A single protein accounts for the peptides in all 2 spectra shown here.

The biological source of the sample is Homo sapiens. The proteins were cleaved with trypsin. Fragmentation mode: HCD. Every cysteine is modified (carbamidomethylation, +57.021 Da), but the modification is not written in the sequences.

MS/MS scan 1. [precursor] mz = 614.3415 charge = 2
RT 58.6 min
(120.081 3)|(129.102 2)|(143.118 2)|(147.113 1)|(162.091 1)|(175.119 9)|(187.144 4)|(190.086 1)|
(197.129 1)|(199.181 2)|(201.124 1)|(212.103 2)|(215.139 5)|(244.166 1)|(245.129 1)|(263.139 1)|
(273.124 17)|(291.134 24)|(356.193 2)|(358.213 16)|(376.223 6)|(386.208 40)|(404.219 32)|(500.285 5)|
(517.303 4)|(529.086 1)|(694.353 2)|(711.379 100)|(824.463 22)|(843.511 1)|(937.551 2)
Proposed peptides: {"(+42.01)-FTIIPNPLDR": "99%"}
Ions assigned: 175.119 = y1; 500.285 = y4; 711.379 = y6; 356.193 = y6^2; 824.463 = y7; 937.551 = y8; 190.086 = b1; 291.134 = b2; 404.219 = b3; 517.303 = b4; 694.353 = y6-NH3; 273.124 = b2-H2O; 386.208 = b3-H2O; 162.091 = a1; 263.139 = a2; 376.223 = a3; 187.144 = internal-TI-CO; 197.129 = internal-TI-H2O; 212.103 = internal-PN; 215.139 = internal-TI; 120.081 = F immonium

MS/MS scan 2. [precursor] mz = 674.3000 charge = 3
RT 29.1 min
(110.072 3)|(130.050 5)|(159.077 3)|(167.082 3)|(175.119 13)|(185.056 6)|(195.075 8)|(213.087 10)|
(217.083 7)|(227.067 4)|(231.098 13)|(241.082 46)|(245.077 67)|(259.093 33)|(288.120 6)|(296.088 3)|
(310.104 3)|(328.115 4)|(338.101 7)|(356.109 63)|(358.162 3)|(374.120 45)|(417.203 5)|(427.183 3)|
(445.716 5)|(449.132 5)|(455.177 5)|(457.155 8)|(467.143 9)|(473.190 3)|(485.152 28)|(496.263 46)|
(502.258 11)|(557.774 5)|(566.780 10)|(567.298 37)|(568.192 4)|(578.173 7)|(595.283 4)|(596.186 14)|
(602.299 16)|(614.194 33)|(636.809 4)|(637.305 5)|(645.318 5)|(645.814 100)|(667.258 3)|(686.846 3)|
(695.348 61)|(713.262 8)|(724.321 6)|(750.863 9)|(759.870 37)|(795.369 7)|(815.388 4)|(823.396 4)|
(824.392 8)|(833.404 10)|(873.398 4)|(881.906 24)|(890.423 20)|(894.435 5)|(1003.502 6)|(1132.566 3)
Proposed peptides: {"EEDEEVSAELGHQ(+0.98)APSHR": "99%"}
Ions assigned: 175.119 = y1; 496.263 = y4; 567.298 = y5; 833.404 = y7; 417.203 = y7^2; 890.423 = y8; 445.716 = y8^2; 1003.502 = y9; 502.258 = y9^2; 566.780 = y10^2; 602.299 = y11^2; 645.814 = y12^2; 695.348 = y13^2; 759.870 = y14^2; 824.392 = y15^2; 881.906 = y16^2; 259.093 = b2; 374.120 = b3; 815.388 = y7-H2O; 873.398 = y8-NH3; 557.774 = y10-H2O^2; 636.809 = y12-H2O^2; 637.305 = y12-NH3^2; 750.863 = y14-H2O^2; 241.082 = b2-H2O; 356.109 = b3-H2O; 485.152 = b4-H2O; 614.194 = b5-H2O; 713.262 = b6-H2O; 231.098 = a2; 159.077 = internal-SA; 217.083 = internal-ED-CO; 227.067 = internal-ED-H2O; 245.077 = internal-ED; 288.120 = internal-SAE; 358.162 = internal-EEV; 473.190 = internal-DEEV; 110.072 = H immonium

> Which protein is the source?
Sarcoplasmic reticulum histidine-rich calcium-binding protein (HRC, P23327).

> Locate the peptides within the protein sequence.
EEDEEVSAELGHQAPSHR (425-442), FTIIPNPLDR (584-593).

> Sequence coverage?
A total of 28 of 699 residues (4%).